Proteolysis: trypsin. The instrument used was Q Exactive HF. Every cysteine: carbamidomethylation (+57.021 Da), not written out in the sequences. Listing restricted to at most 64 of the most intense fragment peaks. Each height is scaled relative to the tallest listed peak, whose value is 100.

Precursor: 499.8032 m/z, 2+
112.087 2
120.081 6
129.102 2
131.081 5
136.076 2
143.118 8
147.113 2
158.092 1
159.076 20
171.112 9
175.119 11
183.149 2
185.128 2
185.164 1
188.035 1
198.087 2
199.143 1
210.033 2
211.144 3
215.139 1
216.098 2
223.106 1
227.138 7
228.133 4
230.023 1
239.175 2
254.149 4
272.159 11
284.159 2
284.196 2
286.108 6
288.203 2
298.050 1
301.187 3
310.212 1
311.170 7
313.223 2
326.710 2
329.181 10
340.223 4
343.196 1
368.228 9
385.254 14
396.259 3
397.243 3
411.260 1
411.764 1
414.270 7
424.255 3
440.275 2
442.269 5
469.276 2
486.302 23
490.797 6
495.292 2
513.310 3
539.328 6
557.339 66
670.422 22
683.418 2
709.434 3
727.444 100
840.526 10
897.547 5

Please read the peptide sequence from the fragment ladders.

The precursor appears at m/z 499.8032 with charge 2+; its neutral mass is 997.592 Da.

Here is the y series, read from the C-terminus and starting from water plus a proton (19.018):
y1 175.119: +156.101 = R
y2 288.203: +113.084 = L/I
y3 385.254: +97.051 = P
y4 486.302: +101.048 = T
y5 557.339: +71.037 = A
y6 670.422: +113.083 = L/I
y7 727.444: +57.022 = G
y8 840.526: +113.082 = L/I
y9 897.547: +57.021 = G
Gap from the last y ion to MH+: 101.05 = T

Here is the b series, read from the N-terminus and starting from a proton (1.007):
b2 159.076: +158.069 = maybe A + S, or G + T; order not shown
b3 272.159: +113.083 = L/I
b4 329.181: +57.022 = G
b5 442.269: +113.088 = L/I

For the matched peptide, TGLGLATPLR, the calculated mass is 997.592 Da. These steps cannot tell L from I.

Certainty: confident
Ion assignments:
mz,ion
727.444,y7
557.339,y5
486.302,y4
670.422,y6
159.076,b2
385.254,y3
175.119,y1
272.159,b3
840.526,y8
329.181,b4
368.228,y3-NH3
171.112,GL internal
143.118,GL-CO internal
414.270,a5
311.170,b4-H2O
539.328,y5-H2O
490.797,precursor-H2O²⁺
897.547,y9
131.081,a2
442.269,b5
254.149,b3-H2O
228.133,GLG internal
301.187,a4
709.434,y7-H2O
211.144,PL internal
424.255,b5-H2O
495.292,b6-H2O
469.276,y4-NH3
440.275,y9-H2O²⁺
284.196,LGL internal
326.710,y6-H2O²⁺
288.203,y2
185.128,LA internal
183.149,PL-CO internal
112.087,imm R-NH3
158.092,y1-NH3
411.764,y8-H2O²⁺
343.196,GLAT internal